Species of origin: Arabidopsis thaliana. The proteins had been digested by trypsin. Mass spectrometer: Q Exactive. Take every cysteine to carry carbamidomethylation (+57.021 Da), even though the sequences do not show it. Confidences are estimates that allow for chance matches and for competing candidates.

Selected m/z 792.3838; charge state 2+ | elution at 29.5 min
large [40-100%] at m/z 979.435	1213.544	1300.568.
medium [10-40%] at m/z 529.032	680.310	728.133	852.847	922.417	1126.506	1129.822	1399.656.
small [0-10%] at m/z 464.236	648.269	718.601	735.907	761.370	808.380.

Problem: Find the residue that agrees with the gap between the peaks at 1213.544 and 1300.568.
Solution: For a gap of 87.024, the match is serine (S), with residue mass 87.032.

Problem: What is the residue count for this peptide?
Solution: 15 amino acid residues.

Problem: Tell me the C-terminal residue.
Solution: The residue is lysine (K).

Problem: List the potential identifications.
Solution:
1. IAVSSFGNQTDSTEK (prob. 99%)

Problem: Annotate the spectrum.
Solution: 1300.568: y12+, 979.435: y9+, 1213.544: y11+, 1399.656: y13+, 1126.506: y10+, 680.310: y6+, 922.417: y8+, 808.380: y7+, 464.236: y4+

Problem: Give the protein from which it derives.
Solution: Uncharacterized protein At3g06530 (At3g06530, Q9C8Z4), residues 578 to 592; the same sequence is also encoded elsewhere (other genes: 4).